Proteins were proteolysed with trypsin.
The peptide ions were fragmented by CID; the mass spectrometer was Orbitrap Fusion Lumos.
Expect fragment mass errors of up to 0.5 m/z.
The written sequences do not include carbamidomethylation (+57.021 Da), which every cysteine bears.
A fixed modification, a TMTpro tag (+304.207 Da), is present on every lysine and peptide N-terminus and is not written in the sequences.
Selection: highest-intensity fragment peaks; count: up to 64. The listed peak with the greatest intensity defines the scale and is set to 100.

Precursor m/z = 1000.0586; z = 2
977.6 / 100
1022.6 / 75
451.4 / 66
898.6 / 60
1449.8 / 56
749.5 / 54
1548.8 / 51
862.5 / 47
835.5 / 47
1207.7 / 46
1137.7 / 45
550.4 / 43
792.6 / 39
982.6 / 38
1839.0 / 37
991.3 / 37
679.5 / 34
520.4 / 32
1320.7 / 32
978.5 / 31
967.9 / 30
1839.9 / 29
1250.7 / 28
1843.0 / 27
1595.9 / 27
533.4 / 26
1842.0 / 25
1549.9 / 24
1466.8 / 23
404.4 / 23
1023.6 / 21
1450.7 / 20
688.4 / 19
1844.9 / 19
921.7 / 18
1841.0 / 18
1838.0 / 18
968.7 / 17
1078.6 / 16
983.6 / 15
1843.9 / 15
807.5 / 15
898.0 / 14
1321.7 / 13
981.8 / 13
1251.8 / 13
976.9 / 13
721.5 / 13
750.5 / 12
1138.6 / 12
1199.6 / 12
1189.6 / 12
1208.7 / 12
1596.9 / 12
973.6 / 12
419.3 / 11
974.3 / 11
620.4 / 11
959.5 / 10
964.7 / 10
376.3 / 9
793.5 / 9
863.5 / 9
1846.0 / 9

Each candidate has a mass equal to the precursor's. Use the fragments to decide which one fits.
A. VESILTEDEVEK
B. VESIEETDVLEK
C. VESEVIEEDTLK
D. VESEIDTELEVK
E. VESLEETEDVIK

Result: D, VESEIDTELEVK. Matched b and y ions per candidate: 9 for A, 12 for B, 9 for C, 21 for D and 10 for E.

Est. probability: 99%
Labelled peaks: 451.4 y1+; 550.4 y2+; 679.5 y3+; 792.6 y4+; 921.7 y5+; 1022.6 y6+; 1137.7 y7+; 1250.7 y8+; 1466.8 y10+; 1595.9 y11+; 404.4 b1+; 533.4 b2+; 620.4 b3+; 749.5 b4+; 862.5 b5+; 977.6 b6+; 1078.6 b7+; 1207.7 b8+; 1320.7 b9+; 1449.8 b10+; 1548.8 b11+; 959.5 b6-H2O+; 1189.6 b8-H2O+; 376.3 a1+; 721.5 a4+; 991.3 p-H2O++; 750.5 b4+ isotope; 793.5 y4+ isotope; 863.5 b5+ isotope; 978.5 b6+ isotope; 1023.6 y6+ isotope; 1138.6 y7+ isotope; 1208.7 b8+ isotope; 1251.8 y8+ isotope; 1321.7 b9+ isotope; 1450.7 b10+ isotope; 1549.9 b11+ isotope; 1596.9 y11+ isotope